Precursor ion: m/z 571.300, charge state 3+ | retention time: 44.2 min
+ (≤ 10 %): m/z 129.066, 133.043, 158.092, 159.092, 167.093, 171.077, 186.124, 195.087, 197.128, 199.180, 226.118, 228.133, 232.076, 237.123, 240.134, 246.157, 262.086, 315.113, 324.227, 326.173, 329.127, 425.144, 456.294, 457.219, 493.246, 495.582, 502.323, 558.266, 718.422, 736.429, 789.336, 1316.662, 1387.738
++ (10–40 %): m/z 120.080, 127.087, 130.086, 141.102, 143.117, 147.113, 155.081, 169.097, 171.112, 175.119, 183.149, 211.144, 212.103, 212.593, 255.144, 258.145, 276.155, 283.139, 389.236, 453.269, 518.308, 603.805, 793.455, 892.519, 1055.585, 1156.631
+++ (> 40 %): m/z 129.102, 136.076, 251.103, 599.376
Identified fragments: y5 (599.376), imm(Y) (136.076), y1-H2O (129.102), int PL (211.144), y1 (147.113), int GP (155.081), b2 (171.112), y7 (793.455), int GP-CO (127.087), int GGP (212.103), y2-H2O (258.145), y1-NH3 (130.086), y8 (892.519), int PA-CO (141.102), a2 (143.117), y9 (1055.585), y10 (1156.631), int PL-CO (183.149), y2 (276.155), int PA (169.097), int PLIE (453.269), int GGPA (283.139), y3 (389.236), int PLI (324.227), imm(C(cam)) (133.043), int GPA (226.118), int PAC[Carbamidomethyl] (329.127), y4 (502.323), int GH-CO (167.093), y11 (1316.662), int C[Carbamidomethyl]TY (425.144), int GH (195.087), y6-H2O (718.422), b3 (228.133), int AC[Carbamidomethyl] (232.076), y6 (736.429), int YVGH (457.219), int C[Carbamidomethyl]T (262.086)
Top hit: LGGPAC[Carbamidomethyl]TYVGHPLIEK (0.99)
PTMs: carbamidomethylation on C6
Theoretical neutral mass: 1710.8763 Da
Share of listed intensity explained: 74%
Precursor neutral mass: 1710.878 Da

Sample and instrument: The sample analysed here came from Hyphomicrobium sp. MC8b. Sample conditions: strain: MC8b; material: cells; medium: mineral minimal medium; time: exponential phase; genome: PRJEB40967. The peptides result from digestion with trypsin. Mass spectrometer used: Q Exactive HF.